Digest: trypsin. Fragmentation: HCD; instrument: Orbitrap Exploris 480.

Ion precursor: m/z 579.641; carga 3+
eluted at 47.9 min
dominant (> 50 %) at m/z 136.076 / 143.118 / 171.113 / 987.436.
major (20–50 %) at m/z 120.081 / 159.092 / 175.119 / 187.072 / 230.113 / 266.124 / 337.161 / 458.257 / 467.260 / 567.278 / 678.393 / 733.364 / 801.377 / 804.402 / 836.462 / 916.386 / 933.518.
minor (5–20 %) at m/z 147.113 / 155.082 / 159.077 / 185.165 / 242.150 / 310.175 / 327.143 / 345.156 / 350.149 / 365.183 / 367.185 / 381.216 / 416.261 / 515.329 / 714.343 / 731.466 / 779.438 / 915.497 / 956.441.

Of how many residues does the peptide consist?
17 amino acid residues.

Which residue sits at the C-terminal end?
That is arginine (R).

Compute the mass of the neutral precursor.
Taking the proton mass 1.00728 off the m/z and then multiplying by 3 gives 1735.901 Da.

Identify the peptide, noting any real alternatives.
AGHAPLADAPGTYVLQR (0.99)

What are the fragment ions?
136.076 -> immonium Y, 933.518 -> y8, 804.402 -> b9, 836.462 -> y7, 467.260 -> y8^2, 337.161 -> b4, 678.393 -> y5, 733.364 -> b8, 458.257 -> y8-H2O^2, 175.119 -> y1, 187.072 -> AD internal, 266.124 -> b3, 416.261 -> y3, 159.077 -> GT internal, 779.438 -> y6, 515.329 -> y4, 381.216 -> y6-H2O^2, 155.082 -> PG internal, 915.497 -> y8-H2O, 367.185 -> b8^2, 242.150 -> LQ internal

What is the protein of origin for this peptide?
Poly-beta-hydroxybutyrate polymerase domain protein (Pden_5103, A1BCB9), residues 584 to 600.

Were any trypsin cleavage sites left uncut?
No.